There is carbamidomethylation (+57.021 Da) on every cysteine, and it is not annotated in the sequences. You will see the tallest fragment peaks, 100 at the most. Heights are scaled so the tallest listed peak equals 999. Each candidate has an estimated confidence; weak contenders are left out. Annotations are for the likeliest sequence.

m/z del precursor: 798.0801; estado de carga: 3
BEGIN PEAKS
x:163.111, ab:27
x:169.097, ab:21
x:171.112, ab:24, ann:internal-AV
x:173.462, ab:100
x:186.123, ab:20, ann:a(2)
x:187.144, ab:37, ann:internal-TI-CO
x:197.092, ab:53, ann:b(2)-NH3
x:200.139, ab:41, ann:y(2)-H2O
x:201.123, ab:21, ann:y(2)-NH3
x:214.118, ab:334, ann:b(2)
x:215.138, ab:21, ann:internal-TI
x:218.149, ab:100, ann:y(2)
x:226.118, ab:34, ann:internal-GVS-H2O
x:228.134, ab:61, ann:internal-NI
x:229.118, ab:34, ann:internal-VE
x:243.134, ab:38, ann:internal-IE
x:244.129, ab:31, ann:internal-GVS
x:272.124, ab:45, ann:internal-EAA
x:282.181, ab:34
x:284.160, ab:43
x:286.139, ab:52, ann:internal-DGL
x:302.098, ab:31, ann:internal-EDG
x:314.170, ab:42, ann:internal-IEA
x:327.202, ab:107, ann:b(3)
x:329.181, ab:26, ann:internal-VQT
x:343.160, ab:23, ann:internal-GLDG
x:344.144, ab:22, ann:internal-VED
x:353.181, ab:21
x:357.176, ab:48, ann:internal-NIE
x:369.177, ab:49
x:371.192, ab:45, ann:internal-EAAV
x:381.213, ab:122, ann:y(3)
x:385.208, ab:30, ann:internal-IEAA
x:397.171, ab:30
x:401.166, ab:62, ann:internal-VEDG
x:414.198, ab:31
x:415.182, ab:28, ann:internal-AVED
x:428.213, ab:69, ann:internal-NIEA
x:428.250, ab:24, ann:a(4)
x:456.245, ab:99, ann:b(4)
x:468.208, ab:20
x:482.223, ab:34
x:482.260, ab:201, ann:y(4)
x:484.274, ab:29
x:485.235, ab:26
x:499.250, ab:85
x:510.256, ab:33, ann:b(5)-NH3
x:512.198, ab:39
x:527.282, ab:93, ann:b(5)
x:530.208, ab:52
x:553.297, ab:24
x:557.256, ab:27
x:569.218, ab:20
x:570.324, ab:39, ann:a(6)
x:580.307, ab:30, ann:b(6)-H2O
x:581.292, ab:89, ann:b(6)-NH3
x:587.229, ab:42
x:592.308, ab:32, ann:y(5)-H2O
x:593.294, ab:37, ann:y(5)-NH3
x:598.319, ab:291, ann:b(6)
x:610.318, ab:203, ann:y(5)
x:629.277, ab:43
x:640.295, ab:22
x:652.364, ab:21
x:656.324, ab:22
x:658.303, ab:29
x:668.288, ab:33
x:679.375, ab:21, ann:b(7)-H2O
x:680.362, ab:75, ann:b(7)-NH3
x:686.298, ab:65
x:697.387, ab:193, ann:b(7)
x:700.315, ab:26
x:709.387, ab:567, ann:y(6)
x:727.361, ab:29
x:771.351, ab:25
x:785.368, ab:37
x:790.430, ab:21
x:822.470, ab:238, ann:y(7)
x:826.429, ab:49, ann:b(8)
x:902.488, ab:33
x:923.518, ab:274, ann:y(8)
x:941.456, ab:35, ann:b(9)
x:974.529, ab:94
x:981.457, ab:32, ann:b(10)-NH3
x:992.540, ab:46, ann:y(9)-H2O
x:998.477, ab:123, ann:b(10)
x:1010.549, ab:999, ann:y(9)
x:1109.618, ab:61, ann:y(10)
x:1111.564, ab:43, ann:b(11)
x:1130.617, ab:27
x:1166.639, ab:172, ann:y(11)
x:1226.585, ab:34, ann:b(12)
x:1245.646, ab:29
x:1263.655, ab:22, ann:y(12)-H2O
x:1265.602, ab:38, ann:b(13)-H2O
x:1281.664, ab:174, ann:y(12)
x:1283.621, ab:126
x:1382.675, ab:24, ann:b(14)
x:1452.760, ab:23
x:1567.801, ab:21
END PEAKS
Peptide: VNIEAAVEDGLDGVSTIVQTYAK [99%]
Formula: C104H170N26O38 | Calculated mass: 2391.2169 Da | Precursor mass error: +0.6 ppm | Matched intensity: 80% | Backbone bonds with an ion: 20 of 22 | Order taken from the database: V1-N2, A22-K23

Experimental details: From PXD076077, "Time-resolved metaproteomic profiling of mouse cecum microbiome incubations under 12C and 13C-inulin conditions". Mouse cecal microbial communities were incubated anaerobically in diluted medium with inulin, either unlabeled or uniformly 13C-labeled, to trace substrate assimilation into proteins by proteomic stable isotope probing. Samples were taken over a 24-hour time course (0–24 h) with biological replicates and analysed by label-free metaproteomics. Peptides were produced with trypsin as the protease. Spectra were acquired by HCD fragmentation; the instrument was Orbitrap Fusion.